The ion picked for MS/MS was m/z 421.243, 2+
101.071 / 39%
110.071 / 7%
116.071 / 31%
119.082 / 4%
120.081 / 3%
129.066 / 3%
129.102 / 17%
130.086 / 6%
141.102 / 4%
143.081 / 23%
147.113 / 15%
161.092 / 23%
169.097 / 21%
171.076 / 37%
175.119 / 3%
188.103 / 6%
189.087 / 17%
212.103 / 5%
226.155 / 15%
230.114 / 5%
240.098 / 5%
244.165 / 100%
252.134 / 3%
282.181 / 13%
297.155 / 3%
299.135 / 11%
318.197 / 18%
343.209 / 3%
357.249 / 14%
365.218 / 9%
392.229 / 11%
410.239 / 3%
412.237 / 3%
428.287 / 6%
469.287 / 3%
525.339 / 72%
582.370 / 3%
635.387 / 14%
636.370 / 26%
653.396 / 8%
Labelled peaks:
- y1 +K, 147.113
- y2 +P, 244.165
- y3 +L, 357.249
- y4 +A, 428.287
- y5 +P, 525.339
- y6 +Q, 653.396
- b2 +ST, 189.087
- y1-H2O, 129.102
- y1-NH3, 130.086
- y2-H2O, 226.155
- y6-NH3, 636.370
- b2-H2O, 171.076
- b3-H2O, 299.135
- a2, 161.092
- precursor-H2O²⁺, 412.237
- internal PA-CO, 141.102
- internal PA, 169.097
- internal TQ-H2O, 212.103
- internal TQ, 230.114
- internal PAL, 282.181
- internal QPA, 297.155
- internal QPAL, 410.239
- immonium Q, 101.071
Leading candidate: STQPALPK [confident]
Formula: C37H64N10O12
Explained intensity: 76%
From protein: NADH dehydrogenase [ubiquinone] iron-sulfur protein 7, mitochondrial (NDUFS7, O75251)
Species: Homo sapiens

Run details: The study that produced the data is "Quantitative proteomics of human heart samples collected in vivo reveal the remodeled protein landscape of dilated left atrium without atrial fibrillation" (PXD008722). Species: Homo sapiens. The proteins were cleaved with trypsin. Peptides were fragmented with HCD and the spectra were recorded on Q Exactive.